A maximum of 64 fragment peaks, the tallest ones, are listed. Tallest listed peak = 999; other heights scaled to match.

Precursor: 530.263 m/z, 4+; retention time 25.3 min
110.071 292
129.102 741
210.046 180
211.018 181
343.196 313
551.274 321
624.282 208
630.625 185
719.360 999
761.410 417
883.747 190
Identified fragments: 551.27 y5+ | 761.41 y7+ | 110.07 imm H
Candidate: KTPDGDFKDICHPITSSTR
ID confidence: low
Competing matches: none found
Neutral mass: 2117.023 Da

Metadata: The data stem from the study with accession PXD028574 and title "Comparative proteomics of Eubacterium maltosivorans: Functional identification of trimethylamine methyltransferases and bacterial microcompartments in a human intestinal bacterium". In terms of species, the sample is from Eubacterium maltosivorans. Conditions of this sample: material: cells; medium: basal medium with 2.5 g/L peptone and 2.5 g/L yeast extract; treatment: carnitine; dose: 20 mM; time: late exponential phase. Cleavage enzyme: trypsin. For these measurements the instrument was Orbitrap Exploris 480 and fragmentation was done by HCD.